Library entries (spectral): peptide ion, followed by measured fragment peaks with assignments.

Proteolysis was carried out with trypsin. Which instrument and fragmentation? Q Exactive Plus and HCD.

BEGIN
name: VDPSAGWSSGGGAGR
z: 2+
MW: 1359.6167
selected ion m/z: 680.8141
#1 120.081 : 49
#2 129.102 : 100
#3 130.086 : 23
#4 136.076 : 55
#5 143.118 : 14
#6 147.113 : 37
#7 155.081 : 15
#8 155.117 : 19
#9 157.097 : 52
#10 158.091 : 18 "y1-NH3"
#11 159.076 : 13
#12 159.092 : 32 "imm. W"
#13 167.081 : 57
#14 169.097 : 28
#15 173.092 : 13
#16 175.119 : 64 "y1"
#17 183.113 : 13
#18 185.092 : 63
#19 187.108 : 18 "a2"
#20 203.121 : 12
#21 211.143 : 17
#22 214.118 : 12
#23 226.118 : 16
#24 230.112 : 13
#25 232.140 : 12 "y2"
#26 238.118 : 56 "internal-PSA-H2O"
#27 244.165 : 29
#28 256.129 : 21 "internal-PSA"
#29 282.107 : 15
#30 313.151 : 19 "internal-PSAG"
#31 324.227 : 65
#32 437.311 : 24
#33 471.234 : 22
#34 474.241 : 23 "y6"
#35 561.274 : 38 "y7"
#36 648.305 : 85 "y8"
#37 834.381 : 26 "y9"
#38 891.406 : 64 "y10"
#39 962.442 : 39 "y11"
#40 1049.471 : 26 "y12"
END
Match confidence: 99%